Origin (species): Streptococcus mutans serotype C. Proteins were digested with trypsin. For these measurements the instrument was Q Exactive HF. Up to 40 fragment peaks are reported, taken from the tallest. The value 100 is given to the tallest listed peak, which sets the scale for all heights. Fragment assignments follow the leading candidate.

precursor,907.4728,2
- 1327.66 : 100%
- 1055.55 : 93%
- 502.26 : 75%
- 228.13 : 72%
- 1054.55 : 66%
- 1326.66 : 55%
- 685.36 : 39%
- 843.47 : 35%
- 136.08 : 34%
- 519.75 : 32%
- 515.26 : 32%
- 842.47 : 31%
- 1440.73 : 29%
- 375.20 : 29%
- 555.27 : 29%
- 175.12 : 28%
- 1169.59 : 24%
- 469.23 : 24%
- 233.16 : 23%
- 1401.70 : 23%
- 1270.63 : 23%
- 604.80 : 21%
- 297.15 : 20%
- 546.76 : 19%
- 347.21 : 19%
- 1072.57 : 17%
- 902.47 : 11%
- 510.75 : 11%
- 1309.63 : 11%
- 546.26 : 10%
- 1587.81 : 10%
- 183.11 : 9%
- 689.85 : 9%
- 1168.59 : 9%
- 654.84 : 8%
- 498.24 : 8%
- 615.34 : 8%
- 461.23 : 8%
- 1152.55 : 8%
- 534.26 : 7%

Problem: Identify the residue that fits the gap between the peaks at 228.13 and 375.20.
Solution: A residue mass of 147.07, that of phenylalanine (F), matches the observed gap of 147.07.

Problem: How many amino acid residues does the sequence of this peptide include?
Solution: Residues: 17.

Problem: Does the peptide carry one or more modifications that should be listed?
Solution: Nope.

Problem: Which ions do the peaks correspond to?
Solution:
175.12  y1+
502.26  y4+
615.34  y5+
842.47  y7+
1054.55  y9+
1168.59  y10+
1326.66  y12+
228.13  b3+
375.20  b4+
1309.63  y12-NH3+
347.21  a4+

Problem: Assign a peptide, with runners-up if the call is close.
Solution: GAVFIGTNPDLNIPTER
Conf.: very high, 99%
Not ruled out: -

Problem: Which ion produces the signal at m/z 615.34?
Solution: The signal at m/z 615.34 corresponds to y5+, namely the last 5 residues (IPTER), charge 1+.

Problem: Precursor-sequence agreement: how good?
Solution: Using the theoretical m/z of 907.4758, one obtains an error of -3.3 ppm.

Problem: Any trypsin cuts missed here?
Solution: Missed sites: 0.

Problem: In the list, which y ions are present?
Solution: y1, y4, y5, y7, y9, y10 and y12.